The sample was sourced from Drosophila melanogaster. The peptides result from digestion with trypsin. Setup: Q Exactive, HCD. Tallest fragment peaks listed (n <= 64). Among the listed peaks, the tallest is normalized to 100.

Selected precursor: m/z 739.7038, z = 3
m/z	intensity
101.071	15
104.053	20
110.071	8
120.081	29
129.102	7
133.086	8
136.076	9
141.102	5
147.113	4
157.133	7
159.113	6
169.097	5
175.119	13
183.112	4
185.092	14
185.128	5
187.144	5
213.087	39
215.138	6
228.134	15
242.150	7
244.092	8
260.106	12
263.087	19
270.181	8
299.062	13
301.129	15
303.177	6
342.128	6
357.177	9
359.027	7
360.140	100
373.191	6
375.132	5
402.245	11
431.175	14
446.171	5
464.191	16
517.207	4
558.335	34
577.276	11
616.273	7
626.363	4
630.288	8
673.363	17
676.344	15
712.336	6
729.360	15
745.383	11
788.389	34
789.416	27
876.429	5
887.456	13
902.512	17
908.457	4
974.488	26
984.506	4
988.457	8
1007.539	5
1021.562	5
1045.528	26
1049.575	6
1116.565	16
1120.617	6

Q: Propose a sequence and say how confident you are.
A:
#1 INEMAAVMQLAASVDDGVVQR - secure, 99%

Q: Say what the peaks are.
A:
ion	m/z
Imm-Q	101.071
Imm-M	104.053
y1	175.119
b2	228.134
int AAV	242.150
y2	303.177
b3	357.177
int MQL	373.191
int NEM	375.132
y3	402.245
int NEMA	446.171
y5	558.335
b6	630.288
y6	673.363
b7-NH3	712.336
b7	729.360
y7	788.389
y8	887.456
y9	974.488
b9	988.457
y10	1045.528
y11	1116.565

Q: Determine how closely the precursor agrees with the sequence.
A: Compared with the calculated m/z (739.7049), the error amounts to -1.5 ppm.

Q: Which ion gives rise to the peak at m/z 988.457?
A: m/z: 988.457 | Ion: b9 | Description: the first 9 residues (INEMAAVMQ), charge 1+